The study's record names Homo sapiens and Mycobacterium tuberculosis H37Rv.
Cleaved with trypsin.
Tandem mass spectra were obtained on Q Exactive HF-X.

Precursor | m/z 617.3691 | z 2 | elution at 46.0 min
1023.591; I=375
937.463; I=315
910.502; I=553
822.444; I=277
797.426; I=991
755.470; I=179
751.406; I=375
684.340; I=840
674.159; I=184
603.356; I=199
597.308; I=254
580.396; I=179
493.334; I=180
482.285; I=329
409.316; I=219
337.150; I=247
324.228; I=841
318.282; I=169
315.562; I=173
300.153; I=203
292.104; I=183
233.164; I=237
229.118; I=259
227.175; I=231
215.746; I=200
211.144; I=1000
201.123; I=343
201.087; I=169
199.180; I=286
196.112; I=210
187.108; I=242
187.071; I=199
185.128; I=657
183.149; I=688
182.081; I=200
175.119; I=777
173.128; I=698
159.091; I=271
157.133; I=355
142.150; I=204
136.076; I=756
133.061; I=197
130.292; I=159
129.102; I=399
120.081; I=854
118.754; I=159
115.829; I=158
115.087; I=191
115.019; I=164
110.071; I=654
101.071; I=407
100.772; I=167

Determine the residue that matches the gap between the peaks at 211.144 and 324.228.
The gap comes to 113.084. The residue that fits is leucine or isoleucine (L/I), residue mass 113.084.

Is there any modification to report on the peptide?
No, none.

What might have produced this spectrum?
LPLILSDGHLR - 99%

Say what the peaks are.
y1 (175.12) | y4 (482.29) | y5 (597.31) | y6 (684.34) | y7 (797.43) | y8 (910.50) | y9 (1023.59) | b2 (211.14) | b3 (324.23) | a2 (183.15) | imm(H) (110.07)

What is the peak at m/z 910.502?
The m/z 910.502 peak is y8, meaning the last 8 residues (ILSDGHLR), charge 1+.